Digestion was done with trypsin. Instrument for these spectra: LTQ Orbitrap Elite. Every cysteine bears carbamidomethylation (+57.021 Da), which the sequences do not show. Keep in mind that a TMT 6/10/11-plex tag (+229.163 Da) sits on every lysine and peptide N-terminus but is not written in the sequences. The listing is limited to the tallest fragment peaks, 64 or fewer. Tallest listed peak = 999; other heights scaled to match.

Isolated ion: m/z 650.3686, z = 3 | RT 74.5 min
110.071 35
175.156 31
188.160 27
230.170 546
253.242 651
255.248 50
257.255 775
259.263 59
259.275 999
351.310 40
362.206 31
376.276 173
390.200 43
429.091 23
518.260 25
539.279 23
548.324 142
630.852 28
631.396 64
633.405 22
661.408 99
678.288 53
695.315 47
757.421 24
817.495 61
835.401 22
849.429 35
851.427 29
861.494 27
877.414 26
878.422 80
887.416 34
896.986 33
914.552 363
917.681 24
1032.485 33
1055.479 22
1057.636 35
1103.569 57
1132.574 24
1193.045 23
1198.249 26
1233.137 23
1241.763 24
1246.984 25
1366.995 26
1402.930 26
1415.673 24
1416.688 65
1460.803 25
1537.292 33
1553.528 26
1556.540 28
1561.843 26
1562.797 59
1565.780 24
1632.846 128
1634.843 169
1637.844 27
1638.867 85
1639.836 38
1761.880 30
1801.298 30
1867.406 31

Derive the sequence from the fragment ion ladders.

The precursor ion at m/z 650.3686 carries charge 3+, so its neutral mass is 1948.084 Da.

y ladder from the C-terminus, baseline water + proton = 19.018:
y1 376.276: +357.258 = K(+229.16)
y3 548.324: +172.048 = tentatively D + G, order unknown
y4 661.408: +113.084 = L/I
y(n) 817.495: +156.087 = tentatively R, or G + V, order unknown
y(n) 914.552: +97.057 = P
From the final y ion to the whole peptide (MH+): 1034.54 = residues not identified by this step

Here is the b series, read from the N-terminus and starting from a proton (1.007):
b1 390.200: +389.193 = C(+57.02) with the terminal +229.16
b2 518.260: +128.060 = Q
b3 678.288: +160.028 = C(+57.02)

Between the cleavages of b 678.288 and y 914.552, by the precursor mass: 357.26 = K(+229.16)

What the steps support is CQCKP<156.087>L<172.048>K; they leave the rest open. Each L may be isoleucine.

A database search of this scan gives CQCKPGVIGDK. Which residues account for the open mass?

The gap of 156.087 is GV, calculated 156.090.
The gap of 172.048 is GD, calculated 172.048.
Its calculated mass is 1948.084 Da, and the precursor gives 1948.084.

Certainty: 99%
Peak assignments: 230.170 tag ion | 914.552 y7 | 376.276 y1 | 548.324 y3 | 661.408 y4 | 817.495 y6 | 678.288 b3 | 390.200 b1 | 362.206 a1 | 518.260 b2